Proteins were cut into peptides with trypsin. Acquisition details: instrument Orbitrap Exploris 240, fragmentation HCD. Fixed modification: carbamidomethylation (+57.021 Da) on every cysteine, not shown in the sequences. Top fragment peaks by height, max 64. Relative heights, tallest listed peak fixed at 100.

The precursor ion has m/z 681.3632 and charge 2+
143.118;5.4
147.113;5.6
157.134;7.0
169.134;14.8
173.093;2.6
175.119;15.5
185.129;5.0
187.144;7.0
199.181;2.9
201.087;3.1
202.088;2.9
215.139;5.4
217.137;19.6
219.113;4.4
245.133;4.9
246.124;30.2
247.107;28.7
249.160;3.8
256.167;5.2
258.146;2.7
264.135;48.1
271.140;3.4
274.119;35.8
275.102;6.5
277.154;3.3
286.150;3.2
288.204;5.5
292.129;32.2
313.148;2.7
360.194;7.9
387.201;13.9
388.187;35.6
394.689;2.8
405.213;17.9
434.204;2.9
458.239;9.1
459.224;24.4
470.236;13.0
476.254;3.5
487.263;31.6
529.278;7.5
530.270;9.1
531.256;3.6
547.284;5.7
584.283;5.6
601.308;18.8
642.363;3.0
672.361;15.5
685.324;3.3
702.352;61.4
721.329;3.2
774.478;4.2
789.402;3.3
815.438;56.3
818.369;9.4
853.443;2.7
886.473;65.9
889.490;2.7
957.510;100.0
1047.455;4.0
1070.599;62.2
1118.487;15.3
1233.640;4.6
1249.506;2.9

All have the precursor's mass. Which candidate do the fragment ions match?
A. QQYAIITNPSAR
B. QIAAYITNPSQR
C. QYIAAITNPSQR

Option C.

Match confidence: confident, 99%
Ion assignments: [(157.134, "int IA-CO"), (175.119, "y1+"), (185.129, "int IA"), (187.144, "int IT-CO"), (215.139, "int IT"), (249.160, "int YI-CO"), (256.167, "int IAA"), (264.135, "a2+"), (274.119, "b2-H2O+"), (275.102, "b2-NH3+"), (277.154, "int YI"), (286.150, "y2-NH3+"), (292.129, "b2+"), (387.201, "b3-H2O+"), (388.187, "b3-NH3+"), (405.213, "b3+"), (458.239, "b4-H2O+"), (459.224, "b4-NH3+"), (470.236, "y4-NH3+"), (476.254, "b4+"), (487.263, "y4+"), (529.278, "b5-H2O+"), (547.284, "b5+"), (584.283, "y5-NH3+"), (601.308, "y5+"), (642.363, "b6-H2O+"), (672.361, "p-H2O++"), (685.324, "y6-NH3+"), (702.352, "y6+"), (815.438, "y7+"), (886.473, "y8+"), (957.510, "y9+"), (1070.599, "y10+")]